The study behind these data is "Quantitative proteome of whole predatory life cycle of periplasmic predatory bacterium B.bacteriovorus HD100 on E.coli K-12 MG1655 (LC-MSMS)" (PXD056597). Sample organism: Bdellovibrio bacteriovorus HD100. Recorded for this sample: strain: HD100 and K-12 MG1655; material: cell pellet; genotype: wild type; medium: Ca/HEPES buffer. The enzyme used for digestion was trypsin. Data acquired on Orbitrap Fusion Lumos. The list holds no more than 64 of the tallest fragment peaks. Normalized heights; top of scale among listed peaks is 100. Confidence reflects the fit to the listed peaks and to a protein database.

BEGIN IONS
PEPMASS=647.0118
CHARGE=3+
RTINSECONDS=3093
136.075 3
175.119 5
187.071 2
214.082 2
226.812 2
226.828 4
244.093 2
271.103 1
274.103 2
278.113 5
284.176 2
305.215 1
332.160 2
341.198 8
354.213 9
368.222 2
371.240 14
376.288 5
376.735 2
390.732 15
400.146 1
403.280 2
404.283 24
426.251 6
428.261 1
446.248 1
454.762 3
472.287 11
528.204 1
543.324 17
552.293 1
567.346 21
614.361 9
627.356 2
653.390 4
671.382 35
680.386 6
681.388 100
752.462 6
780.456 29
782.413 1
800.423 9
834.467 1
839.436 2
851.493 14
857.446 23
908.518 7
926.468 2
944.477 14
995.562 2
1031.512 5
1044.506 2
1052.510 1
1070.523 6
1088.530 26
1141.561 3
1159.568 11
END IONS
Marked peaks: 136.08 is imm. Y, 175.12 is y(1), 187.07 is GE internal, 244.09 is GEG internal, 274.10 is SGE internal, 278.11 is YN internal, 305.22 is cleaved tag, 354.21 is y(3)-NH3, 371.24 is y(3), 376.29 is a(1), 404.28 is b(1), 472.29 is y(4), 543.32 is y(5), 567.35 is b(2), 614.36 is y(6), 653.39 is a(3), 671.38 is y(7), 681.39 is b(3), 752.46 is a(4), 780.46 is b(4), 782.41 is y(8)-H2O, 800.42 is y(8), 834.47 is b(5)-NH3, 839.44 is y(9)-H2O, 851.49 is b(5), 857.45 is y(9), 908.52 is b(6), 926.47 is y(10)-H2O, 944.48 is y(10), 1031.51 is y(11), 1070.52 is y(12)-H2O, 1088.53 is y(12), 1141.56 is y(13)-H2O, 1159.57 is y(13)
Suggested sequence: (+304.21)-VYNVAGSSGEGAATPVR
Confidence: 0.99
PTMs: a TMTpro tag on the N-terminus
Chemical formula: C77[13C]7H136N22[15N]2O28
Monoisotopic mass: 1938.0131 Da
Precursor mass error: +0.2 ppm
Matched intensity: 86%
Bond coverage: 15 of 16
Protein: Uncharacterized protein (Bd3702, Q6MH56)
Position in protein: 236-252
Species: Bdellovibrio bacteriovorus
Residues the ladder does not order: P15-V16